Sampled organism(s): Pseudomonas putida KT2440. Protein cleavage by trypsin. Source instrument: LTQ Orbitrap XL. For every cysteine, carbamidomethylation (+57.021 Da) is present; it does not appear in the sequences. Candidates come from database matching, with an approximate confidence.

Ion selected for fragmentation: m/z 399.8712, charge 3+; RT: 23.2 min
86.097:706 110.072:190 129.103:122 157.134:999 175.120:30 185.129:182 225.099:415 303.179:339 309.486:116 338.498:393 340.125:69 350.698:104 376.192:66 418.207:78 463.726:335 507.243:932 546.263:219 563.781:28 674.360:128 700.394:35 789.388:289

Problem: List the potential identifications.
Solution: ALSHDKGADGAR
Match probability: 99%

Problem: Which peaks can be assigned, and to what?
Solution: y1 +R 175.120; y3 +GA 303.179; y4 +D 418.207; y6 +GA 546.263; y7 +K 674.360; y8 +D 789.388; y9++ +H 463.726; y9+++ 309.486; y10++ +S 507.243; y10+++ 338.498; y11++ +L 563.781; y11+++ 376.192; b2 +AL 185.129; a2 157.134; int. SH 225.099; int. SHD 340.125; immonium L/I 86.097; immonium H 110.072